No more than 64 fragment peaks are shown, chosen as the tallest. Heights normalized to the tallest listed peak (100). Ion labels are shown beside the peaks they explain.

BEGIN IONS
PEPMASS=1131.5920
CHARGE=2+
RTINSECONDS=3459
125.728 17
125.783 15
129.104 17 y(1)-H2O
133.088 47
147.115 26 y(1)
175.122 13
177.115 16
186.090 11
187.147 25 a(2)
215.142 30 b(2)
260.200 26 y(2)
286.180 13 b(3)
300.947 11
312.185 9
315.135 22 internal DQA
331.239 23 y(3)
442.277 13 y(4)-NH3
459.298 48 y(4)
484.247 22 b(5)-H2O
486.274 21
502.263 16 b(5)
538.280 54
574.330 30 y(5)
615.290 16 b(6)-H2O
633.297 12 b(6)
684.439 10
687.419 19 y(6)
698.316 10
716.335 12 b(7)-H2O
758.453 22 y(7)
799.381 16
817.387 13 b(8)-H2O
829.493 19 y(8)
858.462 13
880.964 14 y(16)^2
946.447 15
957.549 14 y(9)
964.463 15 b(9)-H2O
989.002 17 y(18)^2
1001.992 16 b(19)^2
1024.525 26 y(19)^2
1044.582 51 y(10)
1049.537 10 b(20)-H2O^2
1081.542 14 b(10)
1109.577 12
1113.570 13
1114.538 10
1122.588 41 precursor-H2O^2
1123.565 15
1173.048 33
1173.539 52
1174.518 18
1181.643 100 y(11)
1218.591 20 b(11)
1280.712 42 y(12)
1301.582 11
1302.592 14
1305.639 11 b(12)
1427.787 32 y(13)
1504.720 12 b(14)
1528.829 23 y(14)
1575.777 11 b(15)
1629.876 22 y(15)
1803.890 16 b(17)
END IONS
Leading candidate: TLASEMTTFVHSQAALDQAIK, 99%
Elemental formula: C98H160N26O33S | Calculated mass: 2261.1362 Da | Share of listed intensity explained: 67% | Protein match: Tyrosine--tRNA ligase (tyrS, A0A1D2LXI2) | Position in protein: 297-317 | Protein's organism: Brochothrix thermosphacta | Measured neutral mass: 2261.169 Da | Residues whose order the peaks leave open: T1-L2, S4-E5

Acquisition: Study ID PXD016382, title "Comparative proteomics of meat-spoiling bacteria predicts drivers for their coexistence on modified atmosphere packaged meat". Sample details: material: bacterial cells; medium: meat simulation medium; time: exponential growth phase. Protease: trypsin. How were the spectra acquired? On Q Exactive HF-X, using HCD.